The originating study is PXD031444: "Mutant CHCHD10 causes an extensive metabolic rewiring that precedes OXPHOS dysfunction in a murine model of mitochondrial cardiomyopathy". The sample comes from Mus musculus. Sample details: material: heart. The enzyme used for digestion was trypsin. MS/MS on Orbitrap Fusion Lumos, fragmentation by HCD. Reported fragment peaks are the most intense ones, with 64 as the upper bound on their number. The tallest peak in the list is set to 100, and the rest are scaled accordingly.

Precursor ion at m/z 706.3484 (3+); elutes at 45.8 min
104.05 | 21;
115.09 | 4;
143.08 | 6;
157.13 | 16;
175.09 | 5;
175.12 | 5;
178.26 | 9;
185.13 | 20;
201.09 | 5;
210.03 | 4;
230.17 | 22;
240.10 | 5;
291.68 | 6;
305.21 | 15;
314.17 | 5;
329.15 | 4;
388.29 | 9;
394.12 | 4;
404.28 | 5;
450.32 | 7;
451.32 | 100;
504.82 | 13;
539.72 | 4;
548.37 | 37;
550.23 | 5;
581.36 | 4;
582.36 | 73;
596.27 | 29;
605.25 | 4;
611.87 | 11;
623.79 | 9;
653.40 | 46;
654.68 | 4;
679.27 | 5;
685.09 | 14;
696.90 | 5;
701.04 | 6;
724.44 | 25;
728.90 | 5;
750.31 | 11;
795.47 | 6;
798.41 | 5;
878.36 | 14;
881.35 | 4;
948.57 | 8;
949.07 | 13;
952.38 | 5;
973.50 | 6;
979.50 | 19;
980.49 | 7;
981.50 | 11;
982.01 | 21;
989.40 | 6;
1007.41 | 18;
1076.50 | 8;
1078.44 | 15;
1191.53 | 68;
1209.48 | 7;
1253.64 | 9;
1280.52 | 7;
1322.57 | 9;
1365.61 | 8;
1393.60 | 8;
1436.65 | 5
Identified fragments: 104.05 is immonium M; 115.09 is internal AA-CO; 143.08 is internal AA; 157.13 is a2; 185.13 is b2; 201.09 is internal AE; 291.68 is y2 2+; 305.21 is cleaved tag; 314.17 is b3; 329.15 is internal AEQ; 394.12 is internal YDD; 451.32 is y1; 550.23 is internal RYDD; 582.36 is y2; 596.27 is b10 2+; 653.40 is y3; 724.44 is y4; 795.47 is y5; 798.41 is b7; 1076.50 is b9; 1191.53 is b10; 1322.57 is b11; 1365.61 is a12; 1393.60 is b12
Sequence: LAEQAERYDDMAAAMK[+304.2071] - confident, 99%
Chemical formula: C83[13C]7H146N22[15N]2O30S2 | Error: -0.9 ppm | Explained intensity: 57% | Bonds covered: 10 of 15 | Residues whose order the peaks leave open: L1-A2, Q4-R7, Y8-D9